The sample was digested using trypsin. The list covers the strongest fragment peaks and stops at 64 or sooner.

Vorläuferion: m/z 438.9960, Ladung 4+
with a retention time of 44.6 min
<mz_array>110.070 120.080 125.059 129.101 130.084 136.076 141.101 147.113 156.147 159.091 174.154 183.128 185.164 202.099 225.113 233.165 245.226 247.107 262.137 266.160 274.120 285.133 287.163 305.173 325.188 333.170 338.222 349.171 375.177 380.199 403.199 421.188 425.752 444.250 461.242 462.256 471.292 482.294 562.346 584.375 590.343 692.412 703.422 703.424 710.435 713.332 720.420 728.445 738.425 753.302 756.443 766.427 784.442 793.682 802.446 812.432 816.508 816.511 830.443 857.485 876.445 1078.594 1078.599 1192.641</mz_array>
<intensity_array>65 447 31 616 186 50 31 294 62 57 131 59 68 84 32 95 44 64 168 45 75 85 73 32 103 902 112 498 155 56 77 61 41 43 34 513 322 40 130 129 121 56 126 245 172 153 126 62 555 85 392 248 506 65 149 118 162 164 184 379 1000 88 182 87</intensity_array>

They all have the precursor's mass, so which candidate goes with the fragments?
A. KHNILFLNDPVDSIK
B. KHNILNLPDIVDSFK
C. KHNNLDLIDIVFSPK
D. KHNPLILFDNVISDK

KHNPLILFDNVISDK, choice D. b and y ions with a match: 5 for A, 4 for B, 3 for C and 12 for D.

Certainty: 99%
Peak assignments: {"y1": 147.113, "y2": 262.137, "y3": 349.171, "y4": 462.256, "b2": 266.160, "b3": 380.199, "b5": 590.343, "b6": 703.424, "b7": 816.508, "b8^2": 482.294, "b9": 1078.599, "b10": 1192.641, "y1-H2O": 129.101, "y1-NH3": 130.084, "y4-H2O": 444.250, "b5-NH3^2": 287.163, "a5": 562.346, "int(NPL)": 325.188, "int(PLILF)": 584.375, "immonium H": 110.070, "immonium F": 120.080}